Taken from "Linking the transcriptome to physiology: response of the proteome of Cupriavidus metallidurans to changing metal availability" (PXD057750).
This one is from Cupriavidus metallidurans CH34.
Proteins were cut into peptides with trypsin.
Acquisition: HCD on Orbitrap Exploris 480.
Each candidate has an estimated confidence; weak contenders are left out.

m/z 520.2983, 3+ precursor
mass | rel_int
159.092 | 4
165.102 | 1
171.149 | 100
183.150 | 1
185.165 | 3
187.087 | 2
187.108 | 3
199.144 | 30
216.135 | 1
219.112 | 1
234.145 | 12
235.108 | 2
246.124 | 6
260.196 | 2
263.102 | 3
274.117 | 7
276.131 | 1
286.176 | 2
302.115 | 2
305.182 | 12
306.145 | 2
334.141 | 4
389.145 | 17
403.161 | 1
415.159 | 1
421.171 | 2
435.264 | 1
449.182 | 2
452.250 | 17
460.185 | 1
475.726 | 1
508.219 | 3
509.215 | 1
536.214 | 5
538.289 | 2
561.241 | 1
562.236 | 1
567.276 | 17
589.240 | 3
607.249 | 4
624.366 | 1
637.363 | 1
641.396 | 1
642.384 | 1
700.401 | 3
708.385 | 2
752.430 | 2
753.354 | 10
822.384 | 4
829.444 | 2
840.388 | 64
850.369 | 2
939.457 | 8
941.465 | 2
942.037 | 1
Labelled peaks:
ion	m/z
y2	260.196
y4	538.289
y5	637.363
y6	708.385
b6	624.366
b7	752.430
Proposed sequence: KPLVADQVAVN[Deamidated]YLK, 0.45